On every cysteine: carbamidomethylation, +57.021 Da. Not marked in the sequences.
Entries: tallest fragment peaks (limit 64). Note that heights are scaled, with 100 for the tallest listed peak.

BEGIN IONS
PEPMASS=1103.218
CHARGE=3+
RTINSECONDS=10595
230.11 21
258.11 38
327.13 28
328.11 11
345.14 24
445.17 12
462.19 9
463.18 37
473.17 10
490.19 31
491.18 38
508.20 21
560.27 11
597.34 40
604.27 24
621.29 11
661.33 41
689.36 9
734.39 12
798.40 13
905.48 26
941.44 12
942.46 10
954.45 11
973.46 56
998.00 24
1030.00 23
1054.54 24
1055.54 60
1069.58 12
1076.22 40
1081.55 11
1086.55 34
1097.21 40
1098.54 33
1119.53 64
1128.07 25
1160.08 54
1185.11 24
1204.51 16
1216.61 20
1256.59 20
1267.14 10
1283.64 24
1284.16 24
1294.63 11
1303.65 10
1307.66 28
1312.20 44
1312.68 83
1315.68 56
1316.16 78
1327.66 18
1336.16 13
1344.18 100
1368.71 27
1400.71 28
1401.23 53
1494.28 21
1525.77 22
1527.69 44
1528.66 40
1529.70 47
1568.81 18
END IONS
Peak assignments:
* 230.11 = a2
* 258.11 = b2
* 327.13 = b3-H2O
* 328.11 = b3-NH3
* 345.14 = b3
* 490.19 = b4-H2O
* 491.18 = b4-NH3
* 508.20 = b4
* 560.27 = y9 2+
* 597.34 = y5-CH4SO
* 604.27 = b5-NH3
* 621.29 = b5
* 661.33 = y5
* 734.39 = y6-CH4SO
* 798.40 = y6
* 973.46 = y17 2+
* 998.00 = y18-CH4SO 2+
* 1030.00 = y18 2+
* 1054.54 = y19-CH4SO 2+
* 1055.54 = y9-CH4SO
* 1086.55 = y19 2+
* 1097.21 = precursor-H2O 3+
* 1119.53 = y9
* 1128.07 = y20-CH4SO 2+
* 1160.08 = y20 2+
* 1216.61 = y21 2+
* 1256.59 = y10
* 1267.14 = y22 2+
* 1315.68 = y23 2+
* 1344.18 = y24 2+
* 1368.71 = y25-CH4SO 2+
* 1400.71 = y25 2+
* 1401.23 = y25 2+ isotope
* 1525.77 = y27 2+
Plausible peptides:
#1 QESYLGPTLFLLGGNSQFVHPSHHPEIM[Oxidation]R, confident
PTMs: oxidation on M28 | Chemical formula: C149H223N41O43S | Calculated monoisotopic mass: 3306.6244 Da | Share of listed intensity explained: 59% | Source protein: sn-1-specific diacylglycerol lipase ABHD11 (ABHD11, Q8NFV4) | Organism: Homo sapiens | Observed mass: 3306.632 Da

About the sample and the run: Organism(s): Homo sapiens. Recorded for this sample: strain: LoVo. Protease used: trypsin. The fragments were produced by HCD.